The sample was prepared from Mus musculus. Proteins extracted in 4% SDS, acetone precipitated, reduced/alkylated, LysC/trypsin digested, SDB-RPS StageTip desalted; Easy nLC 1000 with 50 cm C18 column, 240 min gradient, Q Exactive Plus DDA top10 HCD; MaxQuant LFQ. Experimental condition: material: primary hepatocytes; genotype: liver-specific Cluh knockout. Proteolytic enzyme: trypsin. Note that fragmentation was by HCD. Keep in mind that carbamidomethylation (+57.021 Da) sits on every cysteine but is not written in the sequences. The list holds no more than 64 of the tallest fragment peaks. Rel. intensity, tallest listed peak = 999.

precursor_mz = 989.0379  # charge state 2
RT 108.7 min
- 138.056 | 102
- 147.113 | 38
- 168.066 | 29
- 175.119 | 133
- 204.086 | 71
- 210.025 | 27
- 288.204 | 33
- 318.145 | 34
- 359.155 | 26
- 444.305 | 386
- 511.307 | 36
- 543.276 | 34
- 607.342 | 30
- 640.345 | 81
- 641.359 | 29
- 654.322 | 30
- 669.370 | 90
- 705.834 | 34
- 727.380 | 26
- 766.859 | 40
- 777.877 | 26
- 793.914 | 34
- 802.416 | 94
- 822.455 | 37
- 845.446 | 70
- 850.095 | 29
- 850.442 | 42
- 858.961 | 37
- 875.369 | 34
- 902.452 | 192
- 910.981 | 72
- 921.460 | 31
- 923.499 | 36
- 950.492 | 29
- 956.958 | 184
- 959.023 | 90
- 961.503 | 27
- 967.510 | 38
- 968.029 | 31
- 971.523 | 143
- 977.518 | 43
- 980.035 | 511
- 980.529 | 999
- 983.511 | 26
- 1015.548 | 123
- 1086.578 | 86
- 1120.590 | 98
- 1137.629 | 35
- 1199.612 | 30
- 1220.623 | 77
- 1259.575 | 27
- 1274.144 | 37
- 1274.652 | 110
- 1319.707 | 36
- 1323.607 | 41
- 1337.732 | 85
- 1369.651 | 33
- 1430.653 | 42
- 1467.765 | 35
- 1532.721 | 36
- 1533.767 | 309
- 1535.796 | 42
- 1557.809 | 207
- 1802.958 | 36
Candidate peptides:
  LFLHESIHNEVVDRLR (confident)
Modifications: none
Formula: C88H141N27O25
Explained intensity: 59%
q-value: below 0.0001
From protein: Alpha-aminoadipic semialdehyde dehydrogenase (Aldh7a1, Q9DBF1)
Fragment matches: y1 = 175.12 | y2 = 288.20 | y3 = 444.31 | b4 = 511.31 | b5 = 640.35 | y11^2+ = 669.37 | b6 = 727.38 | y13-NH3^2+ = 793.91 | y13^2+ = 802.42 | b7-H2O = 822.46 | b14^2+ = 845.45 | y14-NH3^2+ = 850.44 | y14^2+ = 858.96 | y15-H2O^2+ = 923.50 | b8 = 977.52 | prec-H2O^2+ = 980.04 | prec-NH3^2+ = 980.53 | y9-NH3 = 1120.59 | y9 = 1137.63 | b10 = 1220.62 | y11-H2O = 1319.71 | y11 = 1337.73 | b13 = 1533.77 | b15 = 1802.96